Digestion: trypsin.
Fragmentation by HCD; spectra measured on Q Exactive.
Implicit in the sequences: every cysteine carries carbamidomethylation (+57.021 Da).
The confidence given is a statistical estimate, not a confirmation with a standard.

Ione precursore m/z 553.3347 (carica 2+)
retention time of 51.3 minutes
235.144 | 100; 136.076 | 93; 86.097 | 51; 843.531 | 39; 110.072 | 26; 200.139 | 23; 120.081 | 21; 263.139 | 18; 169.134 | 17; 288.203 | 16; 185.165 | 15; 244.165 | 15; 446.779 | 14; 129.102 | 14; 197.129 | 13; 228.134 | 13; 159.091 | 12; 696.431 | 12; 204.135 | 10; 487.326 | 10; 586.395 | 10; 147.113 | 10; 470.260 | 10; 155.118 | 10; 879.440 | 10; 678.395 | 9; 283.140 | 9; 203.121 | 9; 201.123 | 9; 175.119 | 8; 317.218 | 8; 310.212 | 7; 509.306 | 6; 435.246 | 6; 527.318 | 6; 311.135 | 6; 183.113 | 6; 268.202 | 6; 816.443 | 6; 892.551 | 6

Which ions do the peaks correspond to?
235.144 -> a2, 136.076 -> Imm-Y, 86.097 -> Imm-L/I, 843.531 -> y9, 263.139 -> b2, 244.165 -> y5²⁺, 129.102 -> y1-H2O, 204.135 -> y2, 487.326 -> y5, 586.395 -> y6, 147.113 -> y1, 201.123 -> internal SI, 317.218 -> y3, 183.113 -> internal SI-H2O

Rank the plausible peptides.
1) YVGSIVGLIGK | 99%

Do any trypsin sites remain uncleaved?
Missed sites: 0.

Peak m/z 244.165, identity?
The ion at m/z 244.165 is y5²⁺, corresponding to the last 5 residues (GLIGK), charge 2+.